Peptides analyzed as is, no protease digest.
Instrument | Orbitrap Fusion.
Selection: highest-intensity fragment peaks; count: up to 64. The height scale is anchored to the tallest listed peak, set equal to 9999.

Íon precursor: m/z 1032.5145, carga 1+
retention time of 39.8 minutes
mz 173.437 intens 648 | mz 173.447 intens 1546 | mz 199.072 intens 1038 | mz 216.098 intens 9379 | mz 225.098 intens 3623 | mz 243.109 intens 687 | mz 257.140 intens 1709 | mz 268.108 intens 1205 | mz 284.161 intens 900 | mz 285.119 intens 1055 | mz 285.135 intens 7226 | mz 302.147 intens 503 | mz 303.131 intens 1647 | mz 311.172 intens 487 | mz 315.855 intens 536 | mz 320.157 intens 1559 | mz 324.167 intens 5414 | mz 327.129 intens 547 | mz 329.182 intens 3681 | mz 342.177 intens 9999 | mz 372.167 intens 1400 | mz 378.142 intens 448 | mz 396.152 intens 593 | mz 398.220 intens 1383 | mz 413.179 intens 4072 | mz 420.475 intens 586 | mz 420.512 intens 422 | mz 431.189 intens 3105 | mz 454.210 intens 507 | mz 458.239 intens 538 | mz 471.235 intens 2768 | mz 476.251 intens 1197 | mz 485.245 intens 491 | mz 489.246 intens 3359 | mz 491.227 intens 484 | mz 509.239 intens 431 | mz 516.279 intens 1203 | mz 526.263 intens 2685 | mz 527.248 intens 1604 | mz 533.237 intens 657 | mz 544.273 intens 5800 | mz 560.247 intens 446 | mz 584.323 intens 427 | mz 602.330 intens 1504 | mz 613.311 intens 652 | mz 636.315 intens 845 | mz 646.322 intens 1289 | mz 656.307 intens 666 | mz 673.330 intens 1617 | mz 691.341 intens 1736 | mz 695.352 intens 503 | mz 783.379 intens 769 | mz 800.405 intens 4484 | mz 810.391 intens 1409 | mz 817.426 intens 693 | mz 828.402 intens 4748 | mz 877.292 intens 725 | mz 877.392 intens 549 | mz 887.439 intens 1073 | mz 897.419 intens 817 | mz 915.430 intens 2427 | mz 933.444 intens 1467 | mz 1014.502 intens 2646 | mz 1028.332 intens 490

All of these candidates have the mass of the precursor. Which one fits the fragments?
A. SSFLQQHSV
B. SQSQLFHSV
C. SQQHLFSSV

Candidate B. Looking at matched b and y ions, we get 4 for A, 11 for B and 4 for C.

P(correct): 0.99
Assignments: {"b(2)": 216.098, "int. HS": 225.098, "int. FH-CO": 257.140, "int. FH": 285.135, "b(3)": 303.131, "int. SQL-H2O": 311.172, "y(3)-H2O": 324.167, "int. SQL": 329.182, "y(3)": 342.177, "int. FHS": 372.167, "int. LFH": 398.220, "b(4)-H2O": 413.179, "b(4)": 431.189, "y(4)-H2O": 471.235, "int. SQLF": 476.251, "y(4)": 489.246, "a(5)": 516.279, "b(5)-H2O": 526.263, "b(5)-NH3": 527.248, "b(5)": 544.273, "y(5)-H2O": 584.323, "y(5)": 602.330, "b(6)-H2O": 673.330, "b(6)": 691.341, "a(7)": 800.405, "b(7)-H2O": 810.391, "y(7)": 817.426, "b(7)": 828.402, "a(8)": 887.439, "b(8)-H2O": 897.419, "b(8)": 915.430, "p-H2O": 1014.502}